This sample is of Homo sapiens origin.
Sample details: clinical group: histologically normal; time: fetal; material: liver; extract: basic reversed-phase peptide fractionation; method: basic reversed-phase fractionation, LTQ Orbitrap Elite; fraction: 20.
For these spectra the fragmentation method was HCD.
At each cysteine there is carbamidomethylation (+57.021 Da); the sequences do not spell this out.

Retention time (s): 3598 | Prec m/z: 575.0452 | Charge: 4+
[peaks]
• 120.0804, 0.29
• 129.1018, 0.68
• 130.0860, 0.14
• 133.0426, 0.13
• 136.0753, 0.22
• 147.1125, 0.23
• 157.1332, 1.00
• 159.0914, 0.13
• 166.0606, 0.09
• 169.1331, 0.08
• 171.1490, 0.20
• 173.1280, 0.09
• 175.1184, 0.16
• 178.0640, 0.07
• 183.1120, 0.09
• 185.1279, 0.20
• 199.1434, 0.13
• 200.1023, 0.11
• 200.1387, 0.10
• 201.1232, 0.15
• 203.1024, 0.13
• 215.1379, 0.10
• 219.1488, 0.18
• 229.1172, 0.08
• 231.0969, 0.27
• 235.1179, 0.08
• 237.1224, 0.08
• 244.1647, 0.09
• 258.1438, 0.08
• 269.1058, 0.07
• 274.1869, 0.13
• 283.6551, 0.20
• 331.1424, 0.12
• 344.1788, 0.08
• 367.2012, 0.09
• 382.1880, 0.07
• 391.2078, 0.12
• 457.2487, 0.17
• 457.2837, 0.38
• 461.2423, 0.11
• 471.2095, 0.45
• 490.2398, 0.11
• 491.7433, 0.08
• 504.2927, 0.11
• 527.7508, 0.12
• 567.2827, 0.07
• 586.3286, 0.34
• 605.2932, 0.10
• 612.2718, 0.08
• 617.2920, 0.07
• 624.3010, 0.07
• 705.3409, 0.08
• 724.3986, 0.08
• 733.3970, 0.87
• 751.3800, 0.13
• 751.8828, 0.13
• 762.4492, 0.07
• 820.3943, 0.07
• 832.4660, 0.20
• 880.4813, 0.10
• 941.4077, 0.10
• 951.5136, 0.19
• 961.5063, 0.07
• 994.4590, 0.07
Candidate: AITELMHPVGAGCQVFEGRPK (90%)
Calculated monoisotopic mass: 2296.1456 Da; Precursor error: +2.6 ppm; Intensity explained: 50%; Bond coverage: 8 of 20; Protein match: Glutathione S-transferase theta-1 (GSTT1, P30711); Location: 170-190; Organism: Homo sapiens; Neutral mass: 2296.152 Da
Explained peaks: imm F = 120.0804; y(1)-H2O = 129.1018; y(1)-NH3 = 130.0860; imm C(cam) = 133.0426; y(1) = 147.1125; a(2) = 157.1332; b(2) = 185.1279; y(2) = 244.1647; internal ITE = 344.1788; y(6) 2+ = 367.2012; internal LMH = 382.1880; internal HPVG = 391.2078; y(4) = 457.2837; internal FEGR = 490.2398; y(5) = 586.3286; y(6) = 733.3970; y(14) 2+ = 751.3800; y(14) 2+ M+1 = 751.8828; y(7) = 832.4660